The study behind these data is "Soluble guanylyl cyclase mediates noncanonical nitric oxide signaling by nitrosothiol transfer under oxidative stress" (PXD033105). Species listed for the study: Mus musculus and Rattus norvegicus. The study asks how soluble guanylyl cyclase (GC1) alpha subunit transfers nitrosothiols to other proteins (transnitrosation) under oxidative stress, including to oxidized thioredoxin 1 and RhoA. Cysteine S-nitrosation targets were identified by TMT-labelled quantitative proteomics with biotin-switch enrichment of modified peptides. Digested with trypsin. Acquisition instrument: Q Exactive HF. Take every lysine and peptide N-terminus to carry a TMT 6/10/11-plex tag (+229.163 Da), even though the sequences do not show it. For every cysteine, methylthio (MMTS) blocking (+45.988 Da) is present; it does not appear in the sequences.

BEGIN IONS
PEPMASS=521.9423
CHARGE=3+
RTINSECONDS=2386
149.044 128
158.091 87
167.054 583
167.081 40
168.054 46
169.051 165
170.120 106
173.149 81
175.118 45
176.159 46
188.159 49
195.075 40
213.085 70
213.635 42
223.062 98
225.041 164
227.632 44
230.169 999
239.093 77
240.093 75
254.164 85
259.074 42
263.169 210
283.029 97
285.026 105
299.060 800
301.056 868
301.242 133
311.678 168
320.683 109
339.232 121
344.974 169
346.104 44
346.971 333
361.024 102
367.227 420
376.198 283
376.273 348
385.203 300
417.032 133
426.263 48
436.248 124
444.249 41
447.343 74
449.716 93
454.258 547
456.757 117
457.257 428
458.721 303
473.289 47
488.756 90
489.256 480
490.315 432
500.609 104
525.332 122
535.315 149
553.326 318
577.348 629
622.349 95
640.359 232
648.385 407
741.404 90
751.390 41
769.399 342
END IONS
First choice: HSVSEM(ox)ASNK - secure, 99%
Elemental formula: C59[13C]8H112N16[15N]2O22S; Intensity explained: 52%; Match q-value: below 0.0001
Fragment annotation: b2(2+) (227.632), whole tag (230.169), b4-18(2+) (311.678), b4(2+) (320.683), a1 (339.232), b1 (367.227), b5-18(2+) (376.198), y1 (376.273), b5(2+) (385.203), a2 (426.263), b2-18 (436.248), b6-18(2+) (449.716), b2 (454.258), b6(2+) (458.721), y2-17 (473.289), y2 (490.315), parent-64(3+) (500.609), a3 (525.332), b3-18 (535.315), b3 (553.326), y3 (577.348), b4-18 (622.349), b4 (640.359), y4 (648.385), a5 (741.404), b5-18 (751.390), b5 (769.399)